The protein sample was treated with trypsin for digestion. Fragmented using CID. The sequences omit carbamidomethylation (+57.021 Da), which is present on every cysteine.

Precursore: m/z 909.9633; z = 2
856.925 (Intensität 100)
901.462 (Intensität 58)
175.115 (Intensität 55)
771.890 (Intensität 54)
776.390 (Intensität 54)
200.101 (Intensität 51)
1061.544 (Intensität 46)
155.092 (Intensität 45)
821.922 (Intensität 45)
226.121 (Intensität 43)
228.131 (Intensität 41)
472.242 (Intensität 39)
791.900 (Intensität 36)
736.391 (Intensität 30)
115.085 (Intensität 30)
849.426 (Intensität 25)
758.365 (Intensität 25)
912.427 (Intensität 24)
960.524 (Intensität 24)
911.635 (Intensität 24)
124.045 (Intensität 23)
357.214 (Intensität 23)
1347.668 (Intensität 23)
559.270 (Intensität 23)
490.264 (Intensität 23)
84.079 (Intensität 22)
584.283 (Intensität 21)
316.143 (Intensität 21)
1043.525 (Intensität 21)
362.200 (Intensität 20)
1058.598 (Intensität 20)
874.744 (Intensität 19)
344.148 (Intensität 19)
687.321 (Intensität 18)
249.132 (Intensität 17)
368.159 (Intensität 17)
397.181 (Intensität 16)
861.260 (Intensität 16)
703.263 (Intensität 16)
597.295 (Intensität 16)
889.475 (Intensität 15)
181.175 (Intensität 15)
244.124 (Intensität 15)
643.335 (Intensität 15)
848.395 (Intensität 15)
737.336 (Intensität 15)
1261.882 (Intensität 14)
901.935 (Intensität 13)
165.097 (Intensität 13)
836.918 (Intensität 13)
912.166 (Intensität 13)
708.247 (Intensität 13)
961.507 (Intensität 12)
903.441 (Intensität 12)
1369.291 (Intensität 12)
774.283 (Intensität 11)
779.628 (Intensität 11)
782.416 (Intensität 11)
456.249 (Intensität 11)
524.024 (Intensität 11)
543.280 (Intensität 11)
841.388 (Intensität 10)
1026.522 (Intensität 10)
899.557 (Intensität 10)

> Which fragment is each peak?
y3 +NTK (362.200) | y5 +GA (490.264) | y9 (776.390) | y10 +I (889.475) | y11 +A (960.524) | y12 +T (1061.544) | y15 +SAQ (1347.668) | b3 +DKL (357.214) | b4 +D (472.242) | b5 +S (559.270) | b7 +AQ (758.365) | b10 +TAI (1043.525) | b18²⁺ (836.918) | b2-H2O (226.121) | b9-H2O (912.427) | b10-NH3 (1026.522) | prec-NH3²⁺ (901.462) | internal AAG (200.101)

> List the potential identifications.
DKLDSAQTAISAAGGANTK
Certainty: 0.99

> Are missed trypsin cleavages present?
1 found, after K2.

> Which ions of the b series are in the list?
b3, b4, b5, b7, b10 and b18.